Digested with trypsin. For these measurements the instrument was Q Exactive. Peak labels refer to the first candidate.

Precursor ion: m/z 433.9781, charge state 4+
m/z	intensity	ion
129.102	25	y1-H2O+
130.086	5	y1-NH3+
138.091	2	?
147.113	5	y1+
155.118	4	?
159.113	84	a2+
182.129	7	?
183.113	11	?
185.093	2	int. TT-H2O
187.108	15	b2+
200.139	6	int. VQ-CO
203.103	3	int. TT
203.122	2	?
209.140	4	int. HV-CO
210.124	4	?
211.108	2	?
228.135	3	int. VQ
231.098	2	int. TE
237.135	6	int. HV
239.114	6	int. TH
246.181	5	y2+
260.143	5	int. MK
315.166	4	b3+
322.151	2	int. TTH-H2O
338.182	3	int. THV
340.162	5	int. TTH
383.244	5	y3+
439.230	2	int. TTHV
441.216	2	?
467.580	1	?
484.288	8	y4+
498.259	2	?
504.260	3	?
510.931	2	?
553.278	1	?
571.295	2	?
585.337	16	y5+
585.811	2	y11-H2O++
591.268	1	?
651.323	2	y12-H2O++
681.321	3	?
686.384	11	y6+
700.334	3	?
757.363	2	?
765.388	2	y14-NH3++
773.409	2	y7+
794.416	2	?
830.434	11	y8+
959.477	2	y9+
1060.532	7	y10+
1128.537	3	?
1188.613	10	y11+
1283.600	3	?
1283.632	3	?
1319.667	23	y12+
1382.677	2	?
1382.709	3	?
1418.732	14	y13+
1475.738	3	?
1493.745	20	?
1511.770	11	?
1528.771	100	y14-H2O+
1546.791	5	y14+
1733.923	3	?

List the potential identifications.
SVQVMKTEGSTTTHVK
Est. probability: 99%

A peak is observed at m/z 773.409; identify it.
The peak at m/z 773.409 comes from y7+, that is, the last 7 residues (STTTHVK), charge 1+.